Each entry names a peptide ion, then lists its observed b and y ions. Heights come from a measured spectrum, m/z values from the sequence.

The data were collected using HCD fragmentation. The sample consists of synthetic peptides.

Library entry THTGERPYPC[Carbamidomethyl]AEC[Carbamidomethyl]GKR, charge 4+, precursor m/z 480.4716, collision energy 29
175.1190	7	y1
180.6213	2	y3(2+)
239.1139	52	b2
260.6367	12	y4(2+)
303.2139	3	y2
325.1580	3	y5(2+)
340.1616	5	b3
341.6670	3	b6(2+)
360.2354	19	y3
360.6765	2	y6(2+)
440.6918	2	y7(2+)
465.2203	12	y11(3+)
467.2068	5	b12(3+)
471.7250	31	b8(2+)
489.2182	21	y8(2+)
520.2661	47	y4
527.2416	17	y13(3+)
560.9242	100	y14(3+)
570.7499	2	y9(2+)
600.2667	17	b10(2+)
606.6105	8	y15(3+)
619.2762	5	y10(2+)
635.7853	14	b11(2+)
649.3086	21	y5
697.3268	2	y11(2+)
700.3066	8	b12(2+)
720.3458	16	y6
761.8481	2	y12(2+)
790.3588	3	y13(2+)
880.3764	5	y7
942.4428	3	b8
977.4291	4	y8

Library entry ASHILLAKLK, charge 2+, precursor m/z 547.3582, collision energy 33
147.1128	34	y1
159.0764	3	b2
260.1969	26	y2
296.1353	100	b3
388.2918	11	y3
409.2194	40	b4
459.3289	22	y4
468.3237	65	y8(2+)
474.3055	5	b9(2+)
522.3035	28	b5
572.4130	21	y5
635.3875	17	b6
685.4971	62	y6
706.4246	18	b7
798.5811	43	y7
834.5196	3	b8
935.6401	5	y8
947.6036	5	b9

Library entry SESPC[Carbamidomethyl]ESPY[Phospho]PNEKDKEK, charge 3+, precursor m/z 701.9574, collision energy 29
147.1128	7	y1
217.0819	75	b2
304.1139	38	b3
404.2504	8	y3
494.2589	10	y8(2+)
519.2773	2	y4
561.1973	7	b5
647.3723	2	y5
664.3001	38	y10(2+)
707.8162	42	y11(2+)
772.3375	18	y12(2+)
852.3528	42	y13(2+)
900.8792	100	y14(2+)
944.3951	53	y15(2+)
987.5106	10	y8
1327.5930	12	y10
1414.6250	3	y11